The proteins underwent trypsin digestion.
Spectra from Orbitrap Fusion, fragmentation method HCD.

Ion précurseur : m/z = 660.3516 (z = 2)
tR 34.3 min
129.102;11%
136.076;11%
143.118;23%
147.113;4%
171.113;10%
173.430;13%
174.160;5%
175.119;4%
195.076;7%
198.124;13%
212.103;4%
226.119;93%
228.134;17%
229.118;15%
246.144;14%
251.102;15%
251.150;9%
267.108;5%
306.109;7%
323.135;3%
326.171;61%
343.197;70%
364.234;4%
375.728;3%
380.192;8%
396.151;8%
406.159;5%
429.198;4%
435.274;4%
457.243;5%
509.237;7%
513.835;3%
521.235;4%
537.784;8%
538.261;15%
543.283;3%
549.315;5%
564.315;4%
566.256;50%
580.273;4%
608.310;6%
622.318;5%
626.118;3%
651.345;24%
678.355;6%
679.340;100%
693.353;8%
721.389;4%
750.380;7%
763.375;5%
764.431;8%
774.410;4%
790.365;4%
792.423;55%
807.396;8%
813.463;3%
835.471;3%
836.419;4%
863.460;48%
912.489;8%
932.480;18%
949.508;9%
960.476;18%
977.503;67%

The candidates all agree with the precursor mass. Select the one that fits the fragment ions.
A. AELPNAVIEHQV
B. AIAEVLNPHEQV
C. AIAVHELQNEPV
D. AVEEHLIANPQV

AVEEHLIANPQV (D). How many b and y ions match? 2 for A, 3 for B, 0 for C and 11 for D.

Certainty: 99%
Peaks accounted for: a2 (143.118); b2 (171.113); int(PQ-CO) (198.124); int(NP) (212.103); int(PQ) (226.119); y2-H2O (228.134); y2-NH3 (229.118); y2 (246.144); int(HL) (251.150); int(EH) (267.108); y3-NH3 (326.171); y3 (343.197); int(HLI) (364.234); int(EHL) (380.192); int(EEH) (396.151); b4 (429.198); int(HLIA) (435.274); y4 (457.243); int(EEHL) (509.237); b10^2 (537.784); a5 (538.261); b5 (566.256); parent-H2O^2 (651.345); b6 (679.340); a7 (764.431); b7-H2O (774.410); b7 (792.423); a8 (835.471); b8 (863.460); a9 (949.508); b9-NH3 (960.476); b9 (977.503)